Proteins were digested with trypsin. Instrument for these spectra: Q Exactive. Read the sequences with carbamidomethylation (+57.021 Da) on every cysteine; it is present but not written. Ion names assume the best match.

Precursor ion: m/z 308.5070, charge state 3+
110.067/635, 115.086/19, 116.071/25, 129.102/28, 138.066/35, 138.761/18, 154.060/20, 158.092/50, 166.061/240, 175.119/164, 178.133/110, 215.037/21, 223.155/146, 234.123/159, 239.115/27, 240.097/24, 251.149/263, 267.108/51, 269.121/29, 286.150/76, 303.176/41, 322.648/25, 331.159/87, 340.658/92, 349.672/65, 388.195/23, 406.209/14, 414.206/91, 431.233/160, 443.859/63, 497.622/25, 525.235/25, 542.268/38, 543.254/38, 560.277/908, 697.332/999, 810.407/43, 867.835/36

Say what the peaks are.
* 175.119 = y1
* 303.176 = y2
* 431.233 = y3
* 560.277 = y4
* 697.332 = y5
* 810.407 = y6
* 158.092 = y1-NH3
* 286.150 = y2-NH3
* 414.206 = y3-NH3
* 542.268 = y4-H2O
* 543.254 = y4-NH3
* 340.658 = y5-NH3++
* 223.155 = internal LH-CO
* 239.115 = internal HE-CO
* 251.149 = internal LH
* 267.108 = internal HE

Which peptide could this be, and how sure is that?
LLHEQQR
Probability: 99%
Other contenders: none